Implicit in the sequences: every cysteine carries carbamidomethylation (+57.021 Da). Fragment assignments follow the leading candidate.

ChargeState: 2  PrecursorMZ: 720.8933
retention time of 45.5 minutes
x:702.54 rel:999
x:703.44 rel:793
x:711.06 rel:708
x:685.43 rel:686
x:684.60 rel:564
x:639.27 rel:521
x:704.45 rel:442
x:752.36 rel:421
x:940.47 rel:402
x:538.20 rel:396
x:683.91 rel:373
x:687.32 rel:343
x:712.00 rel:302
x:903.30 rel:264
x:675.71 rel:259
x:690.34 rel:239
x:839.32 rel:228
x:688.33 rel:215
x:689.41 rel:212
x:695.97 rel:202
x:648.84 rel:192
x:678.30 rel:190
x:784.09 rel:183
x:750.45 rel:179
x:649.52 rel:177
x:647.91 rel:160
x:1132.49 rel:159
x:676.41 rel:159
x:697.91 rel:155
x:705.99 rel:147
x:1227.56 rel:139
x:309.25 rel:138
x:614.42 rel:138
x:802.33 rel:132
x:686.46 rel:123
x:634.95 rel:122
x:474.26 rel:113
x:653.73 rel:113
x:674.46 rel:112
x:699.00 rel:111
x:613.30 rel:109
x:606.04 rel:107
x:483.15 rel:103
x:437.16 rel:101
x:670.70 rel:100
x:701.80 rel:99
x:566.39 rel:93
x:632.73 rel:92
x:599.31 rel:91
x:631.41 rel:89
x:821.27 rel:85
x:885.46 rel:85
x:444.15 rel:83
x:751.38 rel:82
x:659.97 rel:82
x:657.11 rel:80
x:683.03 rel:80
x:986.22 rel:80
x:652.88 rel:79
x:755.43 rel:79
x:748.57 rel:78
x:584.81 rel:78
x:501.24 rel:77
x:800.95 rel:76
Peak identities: 309.25 (y2) | 437.16 (y3) | 538.20 (y4) | 639.27 (y5) | 752.36 (y6) | 839.32 (y7) | 940.47 (y8) | 1227.56 (y11) | 614.42 (y11²⁺) | 501.24 (b5) | 802.33 (b8) | 903.30 (b9) | 1132.49 (b11) | 483.15 (b5-H2O) | 885.46 (b9-H2O)
First choice: NVTSVTSLTTQQR[+6.0201]
Confidence in the match: 99%
PTMs: a heavy SILAC label on R13
Calculated monoisotopic mass: 1439.7675 Da
Intensity explained: 24%
From protein: Myb-binding protein 1A (Mybbp1a, Q7TPV4)
Protein positions: 556-568
Measured neutral mass: 1439.772 Da
Residues the ladder does not order: N1-V2, T3-V5, Q12-R13

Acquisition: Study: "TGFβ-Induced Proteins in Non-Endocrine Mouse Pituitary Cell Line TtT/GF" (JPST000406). The sample was obtained from Mus musculus. Experimental condition: strain: TtT/GF; material: cultured cells; silac mix: vehicle (light) and SB431542 TGFβ receptor I inhibitor (heavy); fraction: fraction 20. Proteolysis: trypsin. The peptides were measured on LTQ Orbitrap. Fragment m/z values are accurate only to about 0.5.